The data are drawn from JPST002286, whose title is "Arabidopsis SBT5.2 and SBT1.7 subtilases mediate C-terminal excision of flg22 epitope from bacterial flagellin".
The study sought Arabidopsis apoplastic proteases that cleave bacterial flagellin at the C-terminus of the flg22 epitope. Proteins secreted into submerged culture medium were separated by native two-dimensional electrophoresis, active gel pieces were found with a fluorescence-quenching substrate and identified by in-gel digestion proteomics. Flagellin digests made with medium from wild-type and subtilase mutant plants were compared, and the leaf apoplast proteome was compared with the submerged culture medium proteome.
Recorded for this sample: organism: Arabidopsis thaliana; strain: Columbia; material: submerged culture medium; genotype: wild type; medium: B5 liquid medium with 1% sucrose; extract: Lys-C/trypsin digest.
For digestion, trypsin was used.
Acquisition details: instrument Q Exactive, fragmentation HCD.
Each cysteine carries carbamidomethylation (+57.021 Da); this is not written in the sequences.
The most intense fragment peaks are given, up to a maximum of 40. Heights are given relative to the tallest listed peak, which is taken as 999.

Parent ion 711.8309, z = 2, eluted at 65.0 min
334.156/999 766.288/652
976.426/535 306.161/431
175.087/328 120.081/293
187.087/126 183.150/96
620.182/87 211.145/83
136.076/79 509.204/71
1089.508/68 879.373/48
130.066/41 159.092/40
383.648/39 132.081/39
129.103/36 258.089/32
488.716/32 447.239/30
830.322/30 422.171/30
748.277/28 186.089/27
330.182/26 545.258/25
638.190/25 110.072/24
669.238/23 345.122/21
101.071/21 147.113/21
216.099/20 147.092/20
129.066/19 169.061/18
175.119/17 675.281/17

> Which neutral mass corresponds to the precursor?
Neutral mass = 2 × (m/z − 1.00728) = 1421.647 Da.

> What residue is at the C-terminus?
It is lysine (K).

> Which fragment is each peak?
147.113: y1 +K | 422.171: y3 +CD | 509.204: y4 +S | 669.238: y5 +C | 766.288: y6 +P | 383.648: y6++ | 879.373: y7 +L | 976.426: y8 +P | 488.716: y8++ | 1089.508: y9 +I | 545.258: y9++ | 334.156: b2 +FW | 447.239: b3 +I | 129.103: y1-H2O | 748.277: y6-H2O | 306.161: a2 | 183.150: int IP-CO | 211.145: int IP | 258.089: int PC | 345.122: int PCS | 620.182: int PCSCD | 120.081: imm(F) | 159.092: imm(W)

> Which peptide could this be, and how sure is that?
1. FWIPLPCSCDK (0.99)